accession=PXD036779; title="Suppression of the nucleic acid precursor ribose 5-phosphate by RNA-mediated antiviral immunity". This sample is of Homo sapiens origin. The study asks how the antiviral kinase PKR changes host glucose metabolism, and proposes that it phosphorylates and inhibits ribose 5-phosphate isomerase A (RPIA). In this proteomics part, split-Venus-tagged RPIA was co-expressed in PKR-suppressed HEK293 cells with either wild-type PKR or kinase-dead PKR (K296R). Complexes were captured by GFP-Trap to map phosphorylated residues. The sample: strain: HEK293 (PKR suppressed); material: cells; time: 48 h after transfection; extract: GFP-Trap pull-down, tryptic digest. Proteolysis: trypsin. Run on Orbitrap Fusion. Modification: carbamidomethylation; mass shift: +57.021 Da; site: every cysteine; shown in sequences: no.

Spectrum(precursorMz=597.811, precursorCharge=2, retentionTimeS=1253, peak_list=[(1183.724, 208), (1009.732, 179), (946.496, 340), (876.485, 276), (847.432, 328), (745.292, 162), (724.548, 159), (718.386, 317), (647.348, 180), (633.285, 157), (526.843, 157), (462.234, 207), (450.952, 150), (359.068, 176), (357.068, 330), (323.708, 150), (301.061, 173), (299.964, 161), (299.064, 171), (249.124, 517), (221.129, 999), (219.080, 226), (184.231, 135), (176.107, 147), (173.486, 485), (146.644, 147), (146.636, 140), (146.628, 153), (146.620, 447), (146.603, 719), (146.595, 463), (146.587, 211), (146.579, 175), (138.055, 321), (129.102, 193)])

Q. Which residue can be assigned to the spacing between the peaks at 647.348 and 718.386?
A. Gap 71.038: alanine (A), residue mass 71.037.

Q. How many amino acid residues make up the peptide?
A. Residue count: 11.

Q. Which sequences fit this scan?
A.
1. TFVEAGKNNSK [0.99]

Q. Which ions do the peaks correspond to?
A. y1-H2O at 129.102, a2 at 221.129, b2 at 249.124, y4 at 462.234, y6 at 647.348, y7 at 718.386, b8 at 847.432, y9 at 946.496

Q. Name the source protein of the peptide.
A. BRCA2 and CDKN1A-interacting protein (BCCIP, Q9P287), residues 225 to 235.